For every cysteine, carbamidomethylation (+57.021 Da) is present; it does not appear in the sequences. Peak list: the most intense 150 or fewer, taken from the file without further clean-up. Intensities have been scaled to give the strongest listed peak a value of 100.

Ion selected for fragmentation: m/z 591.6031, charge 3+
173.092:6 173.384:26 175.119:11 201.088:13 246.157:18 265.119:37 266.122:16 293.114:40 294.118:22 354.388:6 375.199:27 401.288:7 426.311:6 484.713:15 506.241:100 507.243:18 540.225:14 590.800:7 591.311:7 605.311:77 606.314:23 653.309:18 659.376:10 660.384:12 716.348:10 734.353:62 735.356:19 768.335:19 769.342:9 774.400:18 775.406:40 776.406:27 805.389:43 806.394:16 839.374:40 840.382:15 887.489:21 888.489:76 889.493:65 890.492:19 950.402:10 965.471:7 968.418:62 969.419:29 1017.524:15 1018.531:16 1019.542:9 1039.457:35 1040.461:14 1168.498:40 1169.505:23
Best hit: GMDHVIDAEAEVMEAR
Probability: 99%
PTMs: none; Precursor error: +0.3 ppm; Matched intensity: 61%; Source protein: Endoribonuclease YbeY (ybeY, A0A0D8FUP2); Position in protein: 147-162; Taxon: Ferrimicrobium acidiphilum; Neutral mass: 1771.787 Da
Interpreted peaks: y4 (506.241); y5 (605.311); b9 (968.418); y6 (734.353); y7 (805.389); b11 (1168.498); b8 (839.374); b10 (1039.457); b9 13C (969.419); y3 (375.199); y5 13C (606.314); b11 13C (1169.505); y6 13C (735.356); b7 (768.335); y4 13C (507.243); y2 (246.157); b6 (653.309); y7 13C (806.394); b8 13C (840.382); b9^2 (484.713); b10 13C (1040.461); b5 (540.225); int(AE) (201.088); y1 (175.119); b9-H2O (950.402); y6-H2O (716.348); b7 13C (769.342); int(AE-CO) (173.092)
Looks chimeric with: YEIDEEILR, charge 2, m/z 590.30; its peaks: b2 (293.114); y3 (401.288); y5 (659.376); y6 (774.400); y7 (887.489)

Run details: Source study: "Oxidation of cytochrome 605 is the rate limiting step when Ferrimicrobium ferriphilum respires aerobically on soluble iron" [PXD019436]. The material is from Ferrimicrobium acidiphilum DSM 19497. Conditions of this sample: strain: DSM 19497; material: cells. Digest: trypsin. The spectra come from Orbitrap Fusion, and fragmentation was by HCD.